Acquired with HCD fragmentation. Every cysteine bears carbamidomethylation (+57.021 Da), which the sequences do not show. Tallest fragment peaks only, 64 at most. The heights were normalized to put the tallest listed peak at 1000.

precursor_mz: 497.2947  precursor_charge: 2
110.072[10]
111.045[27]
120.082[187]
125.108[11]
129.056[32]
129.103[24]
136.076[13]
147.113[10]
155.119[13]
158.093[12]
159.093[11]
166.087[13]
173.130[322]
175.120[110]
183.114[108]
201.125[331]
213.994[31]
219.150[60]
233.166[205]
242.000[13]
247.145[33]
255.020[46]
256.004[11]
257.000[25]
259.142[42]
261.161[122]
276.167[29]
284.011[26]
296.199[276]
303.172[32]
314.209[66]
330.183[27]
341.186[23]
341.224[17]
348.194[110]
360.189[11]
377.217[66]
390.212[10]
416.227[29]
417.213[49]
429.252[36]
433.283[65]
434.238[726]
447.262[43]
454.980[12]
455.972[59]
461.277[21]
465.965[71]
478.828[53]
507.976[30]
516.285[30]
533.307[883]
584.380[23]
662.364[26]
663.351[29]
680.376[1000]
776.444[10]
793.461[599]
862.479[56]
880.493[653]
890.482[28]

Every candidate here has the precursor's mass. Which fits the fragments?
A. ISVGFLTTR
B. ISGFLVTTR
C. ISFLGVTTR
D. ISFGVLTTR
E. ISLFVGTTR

E fits best. Matched fragment ions of the b and y series: 6 for A, 6 for B, 9 for C, 7 for D and 11 for E.

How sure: almost certain, 99%
Fragment assignments: 175.12 [y1] | 276.17 [y2] | 377.22 [y3] | 434.24 [y4] | 533.31 [y5] | 680.38 [y6] | 793.46 [y7] | 880.49 [y8] | 201.13 [b2] | 314.21 [b3] | 461.28 [b4] | 158.09 [y1-NH3] | 259.14 [y2-NH3] | 360.19 [y3-NH3] | 416.23 [y4-H2O] | 417.21 [y4-NH3] | 516.29 [y5-NH3] | 662.36 [y6-H2O] | 663.35 [y6-NH3] | 862.48 [y8-H2O] | 183.11 [b2-H2O] | 296.20 [b3-H2O] | 173.13 [a2] | 433.28 [a4] | 219.15 [internal FV-CO] | 233.17 [internal LF-CO] | 247.15 [internal FV] | 261.16 [internal LF] | 330.18 [internal SLF-H2O] | 348.19 [internal SLF] | 447.26 [internal SLFV] | 120.08 [imm F]